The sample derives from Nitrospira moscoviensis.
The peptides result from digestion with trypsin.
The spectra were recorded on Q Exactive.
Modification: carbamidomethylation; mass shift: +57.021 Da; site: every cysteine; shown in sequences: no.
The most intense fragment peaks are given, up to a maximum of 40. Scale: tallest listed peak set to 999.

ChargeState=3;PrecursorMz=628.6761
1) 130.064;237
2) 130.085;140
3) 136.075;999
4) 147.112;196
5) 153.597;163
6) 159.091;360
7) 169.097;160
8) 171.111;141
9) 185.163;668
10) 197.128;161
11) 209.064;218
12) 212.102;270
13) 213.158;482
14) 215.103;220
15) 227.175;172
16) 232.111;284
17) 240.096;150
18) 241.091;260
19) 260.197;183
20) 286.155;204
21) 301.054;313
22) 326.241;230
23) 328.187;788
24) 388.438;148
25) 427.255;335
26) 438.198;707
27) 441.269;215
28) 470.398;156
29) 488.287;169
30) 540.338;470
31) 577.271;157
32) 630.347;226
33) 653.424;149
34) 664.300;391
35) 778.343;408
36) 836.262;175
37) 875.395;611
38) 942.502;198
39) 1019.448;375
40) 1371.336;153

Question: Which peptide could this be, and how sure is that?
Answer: LVDVILVIGSPNSSNSNR (very strong)

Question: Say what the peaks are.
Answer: internal-IG = 171.111, a2 = 185.163, internal-PN = 212.102, b2 = 213.158, internal-VD = 215.103, internal-IL = 227.175, internal-VIL = 326.241, b3 = 328.187, b4 = 427.255, y8^2 = 438.198, internal-DVIL = 441.269, b5 = 540.338, y5 = 577.271, b6 = 653.424, y6 = 664.300, y7 = 778.343, y8 = 875.395, y10 = 1019.448